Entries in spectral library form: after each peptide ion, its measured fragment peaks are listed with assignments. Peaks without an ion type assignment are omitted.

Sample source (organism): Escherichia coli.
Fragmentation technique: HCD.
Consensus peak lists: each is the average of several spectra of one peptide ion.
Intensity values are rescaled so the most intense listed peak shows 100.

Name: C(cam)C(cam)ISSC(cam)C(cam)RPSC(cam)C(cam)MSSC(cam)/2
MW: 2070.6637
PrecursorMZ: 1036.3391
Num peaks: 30
133.043 30 a(1)
179.049 41 y(1)
248.070 6 y(2)-H2O
266.080 34 y(2)
293.075 7 a(2)
321.069 100 b(2)
345.121 5 int PSC(cam)
353.113 15 y(3)
406.160 10 a(3)
434.153 54 b(3)
484.150 6 y(4)
503.177 7 b(4)-H2O
521.186 17 b(4)
590.211 4 b(5)-H2O
644.185 7 y(5)
804.216 6 y(6)
860.281 7 b(13)²⁺
894.794 6 b(14)-H2O²⁺
903.809 5 b(14)²⁺
904.299 5 b(14)²⁺+i
988.298 18 y(8)
1027.341 12 precursor-H2O²⁺
1084.380 34 b(8)
1144.391 12 y(9)
1304.433 8 y(10)
1464.449 14 y(11)
1465.471 8 y(11)+i
1551.477 18 y(12)
1638.520 32 y(13)
1719.569 7 b(13)
Reliability: 0.99

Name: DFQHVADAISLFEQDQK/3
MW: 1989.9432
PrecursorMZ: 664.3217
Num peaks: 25
147.113 19 y(1)
233.165 16 int LF-CO
235.107 12 a(2)
257.161 13 y(2)-H2O
258.144 28 y(2)-NH3
261.158 8 int LF
275.171 31 y(2)
277.118 17 int FE
390.198 20 y(3)
500.248 5 y(4)-H2O
501.230 18 y(4)-NH3
518.258 26 y(4)
520.203 8 int FEQD
528.221 34 b(4)
627.286 45 b(5)
629.287 13 y(5)-H2O
647.299 53 y(5)
698.324 22 b(6)
794.367 100 y(6)
813.350 59 b(7)
884.388 99 b(8)
907.448 16 y(7)
994.485 44 y(8)
997.470 19 b(9)
1066.494 39 b(10)-H2O
Reliability: 0.99

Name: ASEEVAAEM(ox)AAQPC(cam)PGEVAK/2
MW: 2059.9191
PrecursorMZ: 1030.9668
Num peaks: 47
147.113 5 y(1)
159.076 4 b(2)
217.082 4 int SE
218.150 10 y(2)
242.149 2 int VAA
259.092 9 int EE
270.108 9 b(3)-H2O
284.124 6 int PGE
288.119 4 b(3)
300.155 1 int EVA
317.218 10 y(3)
346.124 9 int SEE
358.160 6 int EEV
383.192 7 int PGEV
389.166 3 a(4)
399.151 6 b(4)-H2O
417.161 24 b(4)
445.193 4 int SEEV
454.229 5 int PGEVA
488.235 5 a(5)
498.219 8 b(5)-H2O
516.230 13 b(5)
541.208 6 int PC(cam)PGE
569.256 7 b(6)-H2O
587.265 10 b(6)
600.334 54 y(6)
640.280 8 int PC(cam)PGEV
658.304 7 b(7)
760.365 4 y(7)
787.345 6 b(8)
857.417 100 y(8)
934.381 6 b(9)
967.466 4 y(9)-H2O
968.450 20 y(9)-NH3
985.476 8 y(9)
1005.417 5 b(10)
1056.512 18 y(10)
1076.454 4 b(11)
1127.550 16 y(11)
1210.583 6 y(12)-CH4SO
1274.584 12 y(12)
1339.629 6 y(13)-CH4SO
1403.626 12 y(13)
1410.663 8 y(14)-CH4SO
1474.662 11 y(14)
1481.698 7 y(15)-CH4SO
1545.702 13 y(15)
Reliability: 0.99